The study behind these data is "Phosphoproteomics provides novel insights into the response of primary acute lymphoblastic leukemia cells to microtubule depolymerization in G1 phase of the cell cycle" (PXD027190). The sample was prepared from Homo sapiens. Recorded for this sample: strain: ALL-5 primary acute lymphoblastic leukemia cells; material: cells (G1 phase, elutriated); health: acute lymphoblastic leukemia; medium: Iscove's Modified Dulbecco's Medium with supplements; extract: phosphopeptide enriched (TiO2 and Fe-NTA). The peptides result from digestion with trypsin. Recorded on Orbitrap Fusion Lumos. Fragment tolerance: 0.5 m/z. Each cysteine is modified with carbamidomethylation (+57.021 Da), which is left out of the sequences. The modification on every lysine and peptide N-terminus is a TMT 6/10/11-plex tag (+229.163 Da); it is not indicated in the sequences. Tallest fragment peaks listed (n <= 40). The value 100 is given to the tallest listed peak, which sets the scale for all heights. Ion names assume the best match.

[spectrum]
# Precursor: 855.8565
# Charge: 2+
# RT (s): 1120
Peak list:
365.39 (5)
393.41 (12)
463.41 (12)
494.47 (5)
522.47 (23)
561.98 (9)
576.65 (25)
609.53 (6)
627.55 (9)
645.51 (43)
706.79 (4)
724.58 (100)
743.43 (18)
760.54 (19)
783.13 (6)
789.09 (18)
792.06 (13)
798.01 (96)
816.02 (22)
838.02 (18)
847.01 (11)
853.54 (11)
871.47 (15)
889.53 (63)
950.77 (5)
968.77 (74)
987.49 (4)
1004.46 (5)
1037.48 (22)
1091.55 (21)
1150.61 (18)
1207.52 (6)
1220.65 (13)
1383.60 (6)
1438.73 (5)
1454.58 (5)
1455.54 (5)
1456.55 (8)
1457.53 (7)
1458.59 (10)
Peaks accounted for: 463.41 y5, 576.65 y6 +L, 743.43 y7 +S(+79.97), 987.49 y9 +ED, 393.41 b1 +Y, 522.47 b2 +E, 609.53 b3 +S, 724.58 b4 +D, 853.54 b5 +E, 968.77 b6 +D, 645.51 y7-H3PO4, 760.54 y8-H3PO4, 889.53 y9-H3PO4, 1004.46 y10-H3PO4, 1091.55 y11-H3PO4, 1220.65 y12-H3PO4, 1037.48 b7-H3PO4, 1150.61 b8-H3PO4, 1207.52 b9-H3PO4, 1438.73 b12-H3PO4, 365.39 a1, 494.47 a2, 847.01 prec-H2O²⁺
Leading candidate: YESDEDS(+79.97)LGSSGR (95%)
Modifications: phosphorylation on S7; Theoretical neutral mass: 1709.6984 Da; Precursor error: +0.0 ppm; Protein match: Eukaryotic elongation factor 2 kinase (EEF2K, O00418); Residues: 468-480; Organism: Homo sapiens